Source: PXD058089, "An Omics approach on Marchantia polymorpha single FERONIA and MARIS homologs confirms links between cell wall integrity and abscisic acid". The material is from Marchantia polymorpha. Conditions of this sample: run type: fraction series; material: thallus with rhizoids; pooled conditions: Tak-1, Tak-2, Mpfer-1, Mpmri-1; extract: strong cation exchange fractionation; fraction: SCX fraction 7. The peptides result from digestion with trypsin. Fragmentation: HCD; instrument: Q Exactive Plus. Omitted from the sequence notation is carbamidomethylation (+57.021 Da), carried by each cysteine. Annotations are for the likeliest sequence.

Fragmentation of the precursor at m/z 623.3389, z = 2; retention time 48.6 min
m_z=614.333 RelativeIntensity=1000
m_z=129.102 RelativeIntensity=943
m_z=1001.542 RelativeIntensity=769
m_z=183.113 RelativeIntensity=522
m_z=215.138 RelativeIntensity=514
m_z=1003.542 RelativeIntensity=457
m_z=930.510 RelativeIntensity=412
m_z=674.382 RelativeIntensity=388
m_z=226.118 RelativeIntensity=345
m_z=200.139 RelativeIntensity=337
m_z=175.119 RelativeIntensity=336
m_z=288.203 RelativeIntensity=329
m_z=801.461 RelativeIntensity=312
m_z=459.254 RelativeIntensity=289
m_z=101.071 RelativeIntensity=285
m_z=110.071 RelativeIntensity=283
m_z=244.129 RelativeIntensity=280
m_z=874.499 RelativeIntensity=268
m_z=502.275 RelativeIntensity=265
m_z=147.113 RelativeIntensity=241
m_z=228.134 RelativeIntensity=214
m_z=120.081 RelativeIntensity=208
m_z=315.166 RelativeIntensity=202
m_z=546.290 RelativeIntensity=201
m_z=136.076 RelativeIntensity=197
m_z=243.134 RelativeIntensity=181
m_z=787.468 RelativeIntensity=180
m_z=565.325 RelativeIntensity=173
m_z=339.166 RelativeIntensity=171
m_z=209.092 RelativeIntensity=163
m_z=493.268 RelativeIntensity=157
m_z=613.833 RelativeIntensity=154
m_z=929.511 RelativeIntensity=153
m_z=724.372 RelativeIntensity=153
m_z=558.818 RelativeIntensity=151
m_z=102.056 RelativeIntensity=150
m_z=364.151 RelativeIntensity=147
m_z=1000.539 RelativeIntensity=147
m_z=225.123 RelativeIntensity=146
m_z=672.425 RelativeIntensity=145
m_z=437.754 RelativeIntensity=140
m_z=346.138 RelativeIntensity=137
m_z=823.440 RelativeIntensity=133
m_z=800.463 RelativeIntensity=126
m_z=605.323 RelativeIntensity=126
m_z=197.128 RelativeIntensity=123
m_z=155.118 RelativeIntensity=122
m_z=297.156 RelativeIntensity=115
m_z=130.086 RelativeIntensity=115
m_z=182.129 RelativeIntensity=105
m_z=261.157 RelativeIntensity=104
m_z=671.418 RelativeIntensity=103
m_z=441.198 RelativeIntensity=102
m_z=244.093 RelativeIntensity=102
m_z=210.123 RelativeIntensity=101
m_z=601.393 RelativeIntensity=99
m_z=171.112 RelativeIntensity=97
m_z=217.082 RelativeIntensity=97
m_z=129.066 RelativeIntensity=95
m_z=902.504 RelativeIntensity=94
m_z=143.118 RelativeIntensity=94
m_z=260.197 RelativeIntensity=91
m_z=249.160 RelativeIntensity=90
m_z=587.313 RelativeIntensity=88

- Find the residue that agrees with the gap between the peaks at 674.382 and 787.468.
  Observed 113.086, residue mass 113.084, matched to leucine or isoleucine (L/I).

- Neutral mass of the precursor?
  In daltons, 1244.663, from (m/z − 1.00728) × 2.

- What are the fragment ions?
  - 175.12: y1
- 288.20: y2
- 546.29: y4
- 674.38: y5
- 787.47: y6
- 874.50: y7
- 437.75: y7++
- 1003.54: y8
- 502.28: y8++
- 558.82: y9++
- 243.13: b2
- 493.27: y8-H2O++
- 225.12: b2-H2O
- 441.20: b4-H2O
- 102.06: a1
- 215.14: a2
- 614.33: parent-H2O++

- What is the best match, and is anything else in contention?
  EIESLKEELR (0.99)

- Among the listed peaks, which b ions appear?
  b2.

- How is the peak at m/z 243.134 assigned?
  That peak, m/z 243.134, is b2: the first 2 residues (EI), charge 1+.